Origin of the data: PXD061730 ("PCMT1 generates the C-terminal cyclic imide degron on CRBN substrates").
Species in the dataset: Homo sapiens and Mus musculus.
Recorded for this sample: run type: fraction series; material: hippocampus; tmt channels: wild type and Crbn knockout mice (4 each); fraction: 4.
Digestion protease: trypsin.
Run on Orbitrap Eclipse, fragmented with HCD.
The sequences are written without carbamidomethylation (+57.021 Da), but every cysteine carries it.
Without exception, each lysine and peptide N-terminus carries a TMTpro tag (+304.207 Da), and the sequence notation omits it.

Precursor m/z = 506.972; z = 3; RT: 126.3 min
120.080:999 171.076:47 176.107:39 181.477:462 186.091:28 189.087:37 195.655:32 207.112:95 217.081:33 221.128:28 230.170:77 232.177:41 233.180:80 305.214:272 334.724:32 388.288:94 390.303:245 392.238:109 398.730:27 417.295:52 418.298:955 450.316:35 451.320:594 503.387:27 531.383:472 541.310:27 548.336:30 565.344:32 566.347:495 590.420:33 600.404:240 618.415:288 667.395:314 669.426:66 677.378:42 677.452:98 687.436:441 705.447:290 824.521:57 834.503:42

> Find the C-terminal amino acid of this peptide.
Lysine, written K.

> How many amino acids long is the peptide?
Residues: 8.

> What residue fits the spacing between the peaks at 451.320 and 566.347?
A difference of 115.027 is observed; it matches aspartate (D), residue mass 115.027.

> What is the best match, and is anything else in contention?
ILSSFTDK [very high]

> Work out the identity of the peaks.
120.080	immonium F
189.087	internal TD-CO
217.081	internal TD
305.214	intact tag
390.303	a1
398.730	y4-H2O^2
418.298	b1
451.320	y1
503.387	a2
531.383	b2
548.336	y2-H2O
566.347	y2
590.420	a3
600.404	b3-H2O
618.415	b3
667.395	y3
677.452	a4
687.436	b4-H2O
705.447	b4
834.503	b5-H2O

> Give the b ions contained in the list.
b1, b2, b3 and b4.

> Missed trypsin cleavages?
No, none.

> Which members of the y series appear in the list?
y1, y2 and y3.